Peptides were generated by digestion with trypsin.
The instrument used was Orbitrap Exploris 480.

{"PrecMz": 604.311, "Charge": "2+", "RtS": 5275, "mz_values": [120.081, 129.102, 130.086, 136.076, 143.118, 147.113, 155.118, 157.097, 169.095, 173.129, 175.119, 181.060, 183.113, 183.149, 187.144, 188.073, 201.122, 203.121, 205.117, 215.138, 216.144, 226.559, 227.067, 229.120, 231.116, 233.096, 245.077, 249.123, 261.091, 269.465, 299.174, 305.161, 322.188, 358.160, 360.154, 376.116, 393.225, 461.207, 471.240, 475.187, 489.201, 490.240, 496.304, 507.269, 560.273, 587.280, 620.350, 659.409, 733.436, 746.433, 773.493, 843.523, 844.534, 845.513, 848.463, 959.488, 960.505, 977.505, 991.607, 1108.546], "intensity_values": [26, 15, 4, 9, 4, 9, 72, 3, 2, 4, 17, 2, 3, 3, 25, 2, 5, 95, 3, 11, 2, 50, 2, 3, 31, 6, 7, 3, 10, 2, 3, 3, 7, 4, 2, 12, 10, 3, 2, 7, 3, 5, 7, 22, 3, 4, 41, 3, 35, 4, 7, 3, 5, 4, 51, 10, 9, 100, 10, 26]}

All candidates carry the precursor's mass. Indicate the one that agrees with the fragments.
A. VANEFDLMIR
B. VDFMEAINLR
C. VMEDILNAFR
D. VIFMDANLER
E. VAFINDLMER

Chosen: C (VMEDILNAFR). Ion matches (b and y): 2 for A, 2 for B, 11 for C, 2 for D and 2 for E.

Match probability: 99%
Annotated peaks:
120.081: Imm-F
175.119: y1
201.122: int(DI-CO)
203.121: a2
227.067: int(ED-H2O)
229.120: int(DI)
231.116: b2
233.096: int(ME-CO)
245.077: int(ED)
261.091: int(ME)
305.161: y2-NH3
322.188: y2
358.160: int(EDI)
376.116: int(MED)
393.225: y3
475.187: b4
489.201: int(MEDI)
490.240: y4-NH3
507.269: y4
620.350: y5
733.436: y6
848.463: y7
959.488: y8-H2O
977.505: y8
1108.546: y9